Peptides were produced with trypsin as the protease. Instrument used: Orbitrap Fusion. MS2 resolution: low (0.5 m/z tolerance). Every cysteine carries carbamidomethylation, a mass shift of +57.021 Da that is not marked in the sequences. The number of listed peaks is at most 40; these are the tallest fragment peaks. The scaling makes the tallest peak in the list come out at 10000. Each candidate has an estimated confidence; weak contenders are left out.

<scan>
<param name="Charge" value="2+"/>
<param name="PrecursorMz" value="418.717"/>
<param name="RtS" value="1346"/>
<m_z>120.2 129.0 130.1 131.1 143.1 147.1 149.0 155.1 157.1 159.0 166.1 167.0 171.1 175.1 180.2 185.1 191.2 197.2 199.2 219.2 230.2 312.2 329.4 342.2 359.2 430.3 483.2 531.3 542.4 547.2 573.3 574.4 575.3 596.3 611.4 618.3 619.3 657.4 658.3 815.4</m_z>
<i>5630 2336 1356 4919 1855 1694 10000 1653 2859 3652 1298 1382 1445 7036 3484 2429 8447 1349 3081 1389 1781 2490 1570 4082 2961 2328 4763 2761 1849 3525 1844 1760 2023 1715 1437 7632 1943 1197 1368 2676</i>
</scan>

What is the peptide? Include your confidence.
AFSTAPSR
Chance of being right: 99%

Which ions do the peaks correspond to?
- F immonium, 120.2
- y1-18, 157.1
- y1, 175.1
- a2, 191.2
- b2, 219.2
- y3-17, 342.2
- y3, 359.2
- y4, 430.3
- y5, 531.3
- b6, 575.3
- y6, 618.3
- y6 13C, 619.3

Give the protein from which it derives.
Enoyl-CoA hydratase/isomerase (MSMEG_4299, A0R088), residues 71 to 78.

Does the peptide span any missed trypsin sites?
Missed sites: 0.

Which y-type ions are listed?
y1, y3, y4, y5 and y6.

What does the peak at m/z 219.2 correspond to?
m/z 219.2 is b2: the first 2 residues (AF), charge 1+.